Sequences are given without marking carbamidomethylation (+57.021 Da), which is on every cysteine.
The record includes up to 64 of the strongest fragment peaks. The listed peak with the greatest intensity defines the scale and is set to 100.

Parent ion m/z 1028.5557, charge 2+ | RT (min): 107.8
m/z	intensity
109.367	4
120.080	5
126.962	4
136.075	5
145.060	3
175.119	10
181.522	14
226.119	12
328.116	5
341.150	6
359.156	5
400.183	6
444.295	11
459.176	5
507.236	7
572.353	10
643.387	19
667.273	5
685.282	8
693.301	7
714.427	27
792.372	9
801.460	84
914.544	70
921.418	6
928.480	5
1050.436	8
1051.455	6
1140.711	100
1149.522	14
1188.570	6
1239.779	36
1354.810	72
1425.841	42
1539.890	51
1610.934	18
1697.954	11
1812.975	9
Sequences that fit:
- GSVDSANADVLLLSAAQGVLR (prob. 99%)
Formula: C87H150N26O31 | Calculated mass: 2055.0960 Da | Mass error: +0.4 ppm | Intensity explained: 84% | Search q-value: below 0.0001 | Protein's organism: Toxoplasma gondii | Stretches of unproven order: G1-S2, G18-L20
Assigned peaks:
y1	175.119
y4	444.295
y5	572.353
y6	643.387
y7	714.427
y8	801.460
y9	914.544
y11	1140.711
y12	1239.779
y13	1354.810
y14	1425.841
y15	1539.890
y16	1610.934
y17	1697.954
y18	1812.975
b2	145.060
b4	359.156
b3-H2O	226.119
b4-H2O	341.150
b8-NH3	685.282
internal-NADV	400.183

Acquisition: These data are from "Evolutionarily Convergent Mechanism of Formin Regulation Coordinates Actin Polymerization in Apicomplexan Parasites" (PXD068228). The sample was obtained from Toxoplasma gondii ME49. Conditions of this sample: strain: ME49; extract: in-gel tryptic digest. Protein cleavage by trypsin. Mass spectrometer used: Orbitrap Eclipse.